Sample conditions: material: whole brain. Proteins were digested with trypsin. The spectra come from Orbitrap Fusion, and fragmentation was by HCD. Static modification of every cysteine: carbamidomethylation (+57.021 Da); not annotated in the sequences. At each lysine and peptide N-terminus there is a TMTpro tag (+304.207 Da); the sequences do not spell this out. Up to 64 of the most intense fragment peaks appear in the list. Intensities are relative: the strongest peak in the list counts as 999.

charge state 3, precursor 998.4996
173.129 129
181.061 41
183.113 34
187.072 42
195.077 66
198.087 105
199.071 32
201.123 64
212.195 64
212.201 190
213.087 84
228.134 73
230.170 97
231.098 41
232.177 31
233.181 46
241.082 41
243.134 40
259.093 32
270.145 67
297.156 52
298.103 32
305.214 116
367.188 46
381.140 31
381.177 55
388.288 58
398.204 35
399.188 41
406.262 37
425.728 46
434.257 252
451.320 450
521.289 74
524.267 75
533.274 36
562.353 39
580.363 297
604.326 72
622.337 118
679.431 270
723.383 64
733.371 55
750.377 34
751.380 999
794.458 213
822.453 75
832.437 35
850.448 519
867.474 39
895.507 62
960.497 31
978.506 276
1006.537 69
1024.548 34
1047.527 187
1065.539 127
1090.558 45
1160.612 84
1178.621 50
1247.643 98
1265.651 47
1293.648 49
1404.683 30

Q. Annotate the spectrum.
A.
  451.320 y1 +K
  580.363 y2 +E
  679.431 y3 +V
  794.458 y4 +D
  895.507 y5 +T
  1024.548 y6 +E
  434.257 b1 +E
  521.289 b2 +S
  622.337 b3 +T
  751.380 b4 +E
  850.448 b5 +V
  978.506 b6 +Q
  1065.539 b7 +S
  1178.621 b8 +L
  1265.651 b9 +S
  562.353 y2-H2O
  1006.537 y6-H2O
  1293.648 y9-CH4SO
  604.326 b3-H2O
  733.371 b4-H2O
  832.437 b5-H2O
  960.497 b6-H2O
  1047.527 b7-H2O
  1160.612 b8-H2O
  1247.643 b9-H2O
  406.262 a1
  723.383 a4
  822.453 a5
  173.129 internal SL-CO
  183.113 internal SL-H2O
  187.072 internal EG
  201.123 internal SL
  213.087 internal TE-H2O
  228.134 internal VQ
  231.098 internal TE
  241.082 internal EE-H2O
  243.134 internal LE
  259.093 internal EE
  305.214 whole tag

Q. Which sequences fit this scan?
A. ESTEVQSLSLEEGEM(ox)ETDVEK, probability 90%

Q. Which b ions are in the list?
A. b1, b2, b3, b4, b5, b6, b7, b8 and b9.

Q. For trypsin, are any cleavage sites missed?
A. Missed sites: 0.

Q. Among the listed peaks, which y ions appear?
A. y1, y2, y3, y4, y5 and y6.

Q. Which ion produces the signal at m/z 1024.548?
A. The signal at m/z 1024.548 corresponds to y6, namely the last 6 residues (ETDVEK), charge 1+.